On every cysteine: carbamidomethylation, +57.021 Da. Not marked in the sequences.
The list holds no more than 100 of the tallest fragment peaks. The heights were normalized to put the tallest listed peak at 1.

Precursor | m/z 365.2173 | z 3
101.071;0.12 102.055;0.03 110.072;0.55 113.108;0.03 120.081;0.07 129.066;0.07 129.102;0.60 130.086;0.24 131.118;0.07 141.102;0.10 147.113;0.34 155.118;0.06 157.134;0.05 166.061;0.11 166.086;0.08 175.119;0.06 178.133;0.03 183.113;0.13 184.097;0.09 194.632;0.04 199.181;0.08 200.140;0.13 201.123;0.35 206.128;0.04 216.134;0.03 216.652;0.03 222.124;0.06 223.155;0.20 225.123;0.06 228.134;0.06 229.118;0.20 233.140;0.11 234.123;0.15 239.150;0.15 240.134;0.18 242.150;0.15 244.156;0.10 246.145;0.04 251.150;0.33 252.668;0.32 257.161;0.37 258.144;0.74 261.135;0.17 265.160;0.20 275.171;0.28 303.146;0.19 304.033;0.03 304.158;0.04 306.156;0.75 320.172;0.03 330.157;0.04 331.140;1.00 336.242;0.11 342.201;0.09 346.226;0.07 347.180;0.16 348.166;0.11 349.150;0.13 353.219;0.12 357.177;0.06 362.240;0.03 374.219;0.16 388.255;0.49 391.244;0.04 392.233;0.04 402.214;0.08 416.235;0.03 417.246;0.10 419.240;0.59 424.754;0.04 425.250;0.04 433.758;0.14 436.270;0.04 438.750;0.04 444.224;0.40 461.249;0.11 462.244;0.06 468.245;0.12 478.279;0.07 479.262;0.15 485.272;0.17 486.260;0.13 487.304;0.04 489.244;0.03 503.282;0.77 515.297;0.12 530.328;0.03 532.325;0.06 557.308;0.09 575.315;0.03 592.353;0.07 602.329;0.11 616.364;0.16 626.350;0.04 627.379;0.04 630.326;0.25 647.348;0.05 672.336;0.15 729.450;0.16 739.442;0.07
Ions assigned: 147.113 y1 +K | 275.171 y2 +Q | 388.255 y3 +L | 194.632 y3++ | 503.282 y4 +D | 616.364 y5 +I | 729.450 y6 +I | 433.758 y7++ +H | 228.134 b2 +NI | 478.279 b4 +HI | 129.102 y1-H2O | 130.086 y1-NH3 | 257.161 y2-H2O | 258.144 y2-NH3 | 485.272 y4-H2O | 486.260 y4-NH3 | 424.754 y7-H2O++ | 347.180 b3-H2O | 348.166 b3-NH3 | 461.249 b4-NH3 | 200.140 a2 | 342.201 int. IID | 357.177 int. DLQ | 479.262 int. HIID | 101.071 imm. Q | 110.072 imm. H
Best candidate: NIHIIDLQK
Conf.: 99%
Other possibilities: none found
PTMs: none
Chemical formula: C49H84N14O14
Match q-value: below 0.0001
Protein's organism: Helicobacter cinaedi
Observed mass: 1092.630 Da
Residues the ladder does not order: N1-I2

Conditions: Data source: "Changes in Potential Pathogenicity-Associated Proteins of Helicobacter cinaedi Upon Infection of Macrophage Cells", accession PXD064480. The sample analysed here came from Helicobacter cinaedi CCUG 18818 = ATCC BAA-847. Protease: trypsin. What were the spectra measured on? Q Exactive HF.